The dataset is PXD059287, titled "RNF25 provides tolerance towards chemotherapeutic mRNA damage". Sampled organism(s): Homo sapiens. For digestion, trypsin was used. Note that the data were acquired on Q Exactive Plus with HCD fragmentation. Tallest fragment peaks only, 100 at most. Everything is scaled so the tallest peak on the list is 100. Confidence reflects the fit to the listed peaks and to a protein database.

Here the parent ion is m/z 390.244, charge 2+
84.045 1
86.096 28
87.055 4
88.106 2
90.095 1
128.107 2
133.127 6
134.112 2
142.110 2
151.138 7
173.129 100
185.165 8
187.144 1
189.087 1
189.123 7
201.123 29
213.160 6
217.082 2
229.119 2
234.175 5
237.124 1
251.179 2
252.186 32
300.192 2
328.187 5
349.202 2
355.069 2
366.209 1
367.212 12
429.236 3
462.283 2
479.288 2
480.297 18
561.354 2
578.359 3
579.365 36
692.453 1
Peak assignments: L/I immonium 86.096, y(1)-H2O+ 133.127, y(1)-NH3+ 134.112, y(1)+ 151.138, a(2)+ 173.129, internal-LV-CO 185.165, internal-DT-CO 189.087, b(2)+ 201.123, internal-LV 213.160, internal-DT 217.082, internal-LD 229.119, y(2)-H2O+ 234.175, y(2)+ 252.186, b(3)+ 300.192, internal-VLD 328.187, y(3)-H2O+ 349.202, y(3)+ 367.212, internal-VLDT 429.236, y(4)-H2O+ 462.283, y(4)+ 480.297, y(5)-H2O+ 561.354, y(5)+ 579.365, y(6)+ 692.453
Call: SLVLDTK[Label:2H(4)] - 99%
Modifications: a SILAC label on K7 | Formula: C34H58[2H]4N8O12 | Calculated mass: 778.4738 Da | Bonds covered: 6 of 6 | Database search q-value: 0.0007 | Taxon: Homo sapiens